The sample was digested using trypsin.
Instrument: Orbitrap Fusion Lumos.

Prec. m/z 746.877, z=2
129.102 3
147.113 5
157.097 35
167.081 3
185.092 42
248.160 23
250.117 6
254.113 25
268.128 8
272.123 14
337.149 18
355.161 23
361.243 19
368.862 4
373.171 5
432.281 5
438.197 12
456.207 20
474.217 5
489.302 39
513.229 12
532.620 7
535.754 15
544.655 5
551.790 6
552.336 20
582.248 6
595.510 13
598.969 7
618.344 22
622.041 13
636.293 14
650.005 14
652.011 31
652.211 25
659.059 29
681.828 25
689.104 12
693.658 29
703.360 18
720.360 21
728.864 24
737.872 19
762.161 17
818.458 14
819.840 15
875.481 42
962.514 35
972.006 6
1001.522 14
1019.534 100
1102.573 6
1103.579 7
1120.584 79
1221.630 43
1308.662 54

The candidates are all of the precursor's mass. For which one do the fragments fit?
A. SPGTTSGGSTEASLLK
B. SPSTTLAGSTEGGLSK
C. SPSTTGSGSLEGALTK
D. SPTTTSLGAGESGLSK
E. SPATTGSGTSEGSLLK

C. Ion types: b and y; matched: 5 for A, 10 for B, 18 for C, 4 for D and 4 for E.

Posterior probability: 0.99
Explained peaks: 147.11: y1 +K, 248.16: y2 +T, 361.24: y3 +L, 432.28: y4 +A, 489.30: y5 +G, 618.34: y6 +E, 818.46: y8 +SL, 875.48: y9 +G, 962.51: y10 +S, 1019.53: y11 +G, 1120.58: y12 +T, 1221.63: y13 +T, 1308.66: y14 +S, 703.36: y15^2 +P, 185.09: b2 +SP, 272.12: b3 +S, 373.17: b4 +T, 474.22: b5 +T, 129.10: y1-18, 1001.52: y11-18, 1102.57: y12-18, 551.79: y12-18^2, 167.08: b2-18, 254.11: b3-18, 355.16: b4-18, 456.21: b5-18, 513.23: b6-18, 157.10: a2, 737.87: precursor-18^2, 1103.58: y12-18 isotope